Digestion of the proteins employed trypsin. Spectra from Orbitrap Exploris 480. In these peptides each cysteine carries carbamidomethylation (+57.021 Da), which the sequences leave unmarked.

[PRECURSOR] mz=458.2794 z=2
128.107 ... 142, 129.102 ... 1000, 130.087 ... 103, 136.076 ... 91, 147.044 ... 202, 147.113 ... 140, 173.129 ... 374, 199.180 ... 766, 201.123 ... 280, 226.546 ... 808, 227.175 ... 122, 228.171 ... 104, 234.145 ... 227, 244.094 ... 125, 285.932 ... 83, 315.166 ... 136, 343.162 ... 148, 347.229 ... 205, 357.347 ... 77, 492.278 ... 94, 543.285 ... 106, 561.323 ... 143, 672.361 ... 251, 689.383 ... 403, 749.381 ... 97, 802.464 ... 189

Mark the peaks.
y(1)-H2O = 129.102, y(1)-NH3 = 130.087, y(1) = 147.113, a(2) = 199.180, b(2) = 227.175, y(2) = 234.145, internal QDV = 343.162, y(3) = 347.229, y(5) = 561.323, y(6)-NH3 = 672.361, y(6) = 689.383, y(7) = 802.464

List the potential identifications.
IIQDVLSK
Assignment confidence: 99%

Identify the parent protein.
Aspartate--tRNA ligase (aspS, A0A1M7SV08), residues 305 to 312.

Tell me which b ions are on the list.
b2.

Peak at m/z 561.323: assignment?
The peak at m/z 561.323 is the ion y(5), which here means the last 5 residues (DVLSK), charge 1+.

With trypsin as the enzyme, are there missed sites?
None were missed.